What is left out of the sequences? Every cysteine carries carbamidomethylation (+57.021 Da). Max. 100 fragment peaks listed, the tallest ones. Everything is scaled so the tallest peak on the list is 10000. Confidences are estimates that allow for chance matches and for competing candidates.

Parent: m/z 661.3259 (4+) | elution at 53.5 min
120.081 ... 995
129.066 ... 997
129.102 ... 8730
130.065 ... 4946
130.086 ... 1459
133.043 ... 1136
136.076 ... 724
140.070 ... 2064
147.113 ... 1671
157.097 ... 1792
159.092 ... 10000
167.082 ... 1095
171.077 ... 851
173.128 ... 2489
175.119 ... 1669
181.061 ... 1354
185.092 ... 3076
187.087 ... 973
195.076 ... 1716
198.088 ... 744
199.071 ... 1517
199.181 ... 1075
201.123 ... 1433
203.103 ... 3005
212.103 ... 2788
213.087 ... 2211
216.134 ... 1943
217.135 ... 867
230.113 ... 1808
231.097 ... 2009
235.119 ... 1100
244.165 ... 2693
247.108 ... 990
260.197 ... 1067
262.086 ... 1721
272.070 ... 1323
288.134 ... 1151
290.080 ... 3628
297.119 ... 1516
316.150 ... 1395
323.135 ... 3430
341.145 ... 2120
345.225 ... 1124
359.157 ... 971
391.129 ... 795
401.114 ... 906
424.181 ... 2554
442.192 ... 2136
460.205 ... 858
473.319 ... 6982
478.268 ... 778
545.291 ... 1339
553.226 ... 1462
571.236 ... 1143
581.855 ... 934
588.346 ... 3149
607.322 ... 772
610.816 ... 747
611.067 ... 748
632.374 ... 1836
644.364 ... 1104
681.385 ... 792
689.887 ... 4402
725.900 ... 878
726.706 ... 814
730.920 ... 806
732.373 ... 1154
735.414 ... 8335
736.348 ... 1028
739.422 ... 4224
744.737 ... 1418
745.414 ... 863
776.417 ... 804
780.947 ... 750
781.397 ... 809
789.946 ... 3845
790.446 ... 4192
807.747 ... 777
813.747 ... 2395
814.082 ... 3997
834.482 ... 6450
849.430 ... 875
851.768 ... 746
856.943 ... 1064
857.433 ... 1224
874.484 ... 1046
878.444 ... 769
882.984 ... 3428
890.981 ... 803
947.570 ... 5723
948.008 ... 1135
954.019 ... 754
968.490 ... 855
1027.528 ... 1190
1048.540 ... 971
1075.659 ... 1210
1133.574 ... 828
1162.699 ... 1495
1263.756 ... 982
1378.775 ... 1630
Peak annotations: 147.113 (y1 +K), 473.319 (y4 +GLR), 588.346 (y5 +D), 735.414 (y6 +F), 834.482 (y7 +V), 947.570 (y8 +L), 1075.659 (y9 +K), 1162.699 (y10 +S), 581.855 (y10^2), 632.374 (y11^2 +T), 1378.775 (y12 +D), 689.887 (y12^2), 739.422 (y13^2 +V), 789.946 (y14^2 +T), 882.984 (y15^2 +W), 1027.528 (y17^2 +CE), 231.097 (b2 +ET), 359.157 (b3 +Q), 460.205 (b4 +T), 129.102 (y1-H2O), 130.086 (y1-NH3), 780.947 (y14-H2O^2), 213.087 (b2-H2O), 341.145 (b3-H2O), 442.192 (b4-H2O), 571.236 (b5-H2O), 203.103 (a2), 173.128 (internal-TV-CO), 201.123 (internal-TV), 212.103 (internal-TQ-H2O), 216.134 (internal-SK), 230.113 (internal-TQ), 262.086 (internal-EC-CO), 272.070 (internal-EC-H2O), 288.134 (internal-WT), 290.080 (internal-EC), 316.150 (internal-TVD), 391.129 (internal-TEC), 120.081 (imm F), 133.043 (imm C(cam)), 159.092 (imm W), 790.446 (y14^2+i)
What it could be:
- ETQTECEWTVDTSKLVFDGLRK, probability 0.99
PTMs: only the fixed ones | Theoretical neutral mass: 2641.2694 Da | Precursor error: +1.9 ppm | Matched intensity: 61% | Bonds covered: 17 of 21 | Species: Homo sapiens

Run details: Biological source: Homo sapiens. Conditions of this sample: clinical group: histologically normal; time: fetal; material: heart; extract: basic reversed-phase peptide fractionation; method: basic reversed-phase fractionation, LTQ Orbitrap Elite; fraction: 10. Enzyme used for proteolysis: trypsin. Fragmentation method: HCD.